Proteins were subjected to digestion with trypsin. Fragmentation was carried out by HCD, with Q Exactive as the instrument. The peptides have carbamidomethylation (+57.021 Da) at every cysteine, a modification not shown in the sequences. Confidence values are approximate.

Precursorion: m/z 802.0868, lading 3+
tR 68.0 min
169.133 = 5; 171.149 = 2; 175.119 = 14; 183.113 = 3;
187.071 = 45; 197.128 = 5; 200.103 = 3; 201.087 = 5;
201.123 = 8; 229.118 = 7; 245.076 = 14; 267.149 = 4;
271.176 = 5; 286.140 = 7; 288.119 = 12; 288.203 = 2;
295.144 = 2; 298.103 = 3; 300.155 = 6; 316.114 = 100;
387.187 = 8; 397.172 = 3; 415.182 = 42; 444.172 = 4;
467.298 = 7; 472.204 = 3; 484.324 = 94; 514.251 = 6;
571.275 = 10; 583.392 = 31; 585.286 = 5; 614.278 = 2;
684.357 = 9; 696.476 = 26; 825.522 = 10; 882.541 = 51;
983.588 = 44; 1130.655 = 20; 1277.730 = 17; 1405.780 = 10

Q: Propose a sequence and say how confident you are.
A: DAEVVGIDEAQFFTGELVPVIR
ID confidence: high, 99%

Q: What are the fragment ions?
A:
- 175.119: y1
- 288.203: y2
- 484.324: y4
- 583.392: y5
- 696.476: y6
- 825.522: y7
- 882.541: y8
- 983.588: y9
- 1130.655: y10
- 1277.730: y11
- 1405.780: y12
- 187.071: b2
- 316.114: b3
- 415.182: b4
- 514.251: b5
- 571.275: b6
- 684.357: b7
- 271.176: y2-17
- 467.298: y4-17
- 298.103: b3-18
- 397.172: b4-18
- 288.119: a3
- 387.187: a4
- 169.133: int. VP-28
- 197.128: int. VP
- 200.103: int. AQ
- 201.087: int. AE
- 201.123: int. EV-28
- 229.118: int. EV
- 245.076: int. DE
- 267.149: int. FF-28
- 286.140: int. GID
- 295.144: int. FF
- 300.155: int. AEV
- 444.172: int. DEAQ

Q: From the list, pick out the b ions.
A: b2, b3, b4, b5, b6 and b7.

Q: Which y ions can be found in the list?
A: y1, y2, y4, y5, y6, y7, y8, y9, y10, y11 and y12.

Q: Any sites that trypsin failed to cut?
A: No.